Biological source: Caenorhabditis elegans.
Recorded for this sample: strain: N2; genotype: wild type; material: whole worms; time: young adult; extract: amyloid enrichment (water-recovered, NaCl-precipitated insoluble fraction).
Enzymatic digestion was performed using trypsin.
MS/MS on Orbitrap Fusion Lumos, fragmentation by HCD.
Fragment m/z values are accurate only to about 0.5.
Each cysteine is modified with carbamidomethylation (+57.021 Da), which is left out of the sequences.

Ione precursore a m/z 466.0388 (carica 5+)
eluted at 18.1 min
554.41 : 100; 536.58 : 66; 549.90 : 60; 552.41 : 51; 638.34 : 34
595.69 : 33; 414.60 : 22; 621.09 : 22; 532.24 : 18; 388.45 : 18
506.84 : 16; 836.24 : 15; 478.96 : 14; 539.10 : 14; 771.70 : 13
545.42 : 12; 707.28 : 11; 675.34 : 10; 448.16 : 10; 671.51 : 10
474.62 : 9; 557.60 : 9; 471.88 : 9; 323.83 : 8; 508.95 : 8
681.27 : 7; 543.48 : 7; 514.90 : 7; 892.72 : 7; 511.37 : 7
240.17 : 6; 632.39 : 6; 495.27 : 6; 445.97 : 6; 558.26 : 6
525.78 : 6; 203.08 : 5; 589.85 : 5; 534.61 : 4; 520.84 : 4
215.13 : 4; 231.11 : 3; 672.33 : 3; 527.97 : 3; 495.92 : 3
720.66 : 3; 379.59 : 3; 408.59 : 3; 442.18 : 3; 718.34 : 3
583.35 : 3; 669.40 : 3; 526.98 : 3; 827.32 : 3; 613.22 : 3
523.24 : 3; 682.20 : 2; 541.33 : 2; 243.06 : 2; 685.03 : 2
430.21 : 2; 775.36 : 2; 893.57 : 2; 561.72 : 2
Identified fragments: 552.41 y9(2+), 638.34 y16(3+) or b6-18, 595.69 y15(3+), 414.60 y10(3+), 621.09 y10(2+), 388.45 y6(2+), 836.24 y14(2+), 771.70 y13(2+), 707.28 y12(2+), 448.16 y11(3+), 671.51 y11(2+), 557.60 y14(3+), 471.88 y12(3+), 323.83 y5(2+), 669.40 b12(2+), 541.33 y4-18, 430.21 y3, 775.36 y6
Candidate: IATEKLEEATHNVDESERVR
Probability correct: 99%
Competing matches: nothing close
Mods: none
Calculated monoisotopic mass: 2325.1561 Da
Error: +0.7 ppm
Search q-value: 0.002
Source protein: Tropomyosin isoforms a/b/d/f (lev-11, Q22866)
Organism: Caenorhabditis elegans
Order not fixed by the main ion series: I1-K5, V13-D14, S16-E17, R18-R20